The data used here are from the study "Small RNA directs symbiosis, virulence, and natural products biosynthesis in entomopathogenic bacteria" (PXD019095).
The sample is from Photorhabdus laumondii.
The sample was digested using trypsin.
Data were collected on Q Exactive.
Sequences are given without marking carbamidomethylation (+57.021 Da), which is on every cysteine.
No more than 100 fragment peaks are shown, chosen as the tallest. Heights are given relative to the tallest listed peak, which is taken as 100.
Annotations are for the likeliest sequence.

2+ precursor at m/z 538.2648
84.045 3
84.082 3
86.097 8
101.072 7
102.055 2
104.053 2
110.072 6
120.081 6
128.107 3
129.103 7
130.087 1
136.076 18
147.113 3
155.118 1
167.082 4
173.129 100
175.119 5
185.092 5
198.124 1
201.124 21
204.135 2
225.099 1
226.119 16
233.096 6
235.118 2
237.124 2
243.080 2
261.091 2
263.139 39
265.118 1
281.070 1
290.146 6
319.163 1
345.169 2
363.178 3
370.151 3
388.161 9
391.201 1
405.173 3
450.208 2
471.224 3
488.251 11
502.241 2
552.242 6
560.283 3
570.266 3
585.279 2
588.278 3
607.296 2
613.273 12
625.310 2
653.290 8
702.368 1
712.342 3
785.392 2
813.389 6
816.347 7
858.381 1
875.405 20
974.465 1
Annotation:
* 263.14 = y2 +PF
* 391.20 = y3 +Q
* 488.25 = y4 +P
* 625.31 = y5 +H
* 712.34 = y6 +S
* 875.41 = y7 +Y
* 974.47 = y8 +V
* 201.12 = b2 +TV
* 588.28 = b5 +YSH
* 813.39 = b7 +PQ
* 471.22 = y4-NH3
* 858.38 = y7-NH3
* 570.27 = b5-H2O
* 173.13 = a2
* 560.28 = a5
* 785.39 = a7
* 198.12 = PQ-CO internal
* 225.10 = SH internal
* 226.12 = PQ internal
* 235.12 = HP internal
* 363.18 = HPQ internal
* 370.15 = YSH-H2O internal
* 388.16 = YSH internal
* 450.21 = SHPQ internal
* 84.05 = Q-NH3 immonium
* 101.07 = Q immonium
* 110.07 = H immonium
* 120.08 = F immonium
* 136.08 = Y immonium
Match: TVYSHPQPF (99%)
PTMs: none
Elemental formula: C51H70N12O14
Theoretical neutral mass: 1074.5134 Da
Mass error: +1.5 ppm
Bonds covered: 7 of 8
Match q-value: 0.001
Protein: Bifunctional chorismate mutase/prephenate dehydratase (pheA, A0A6L9JQ60)
Species: Photorhabdus laumondii
Neutral mass: 1074.515 Da
Specificity: one end was not made by the enzyme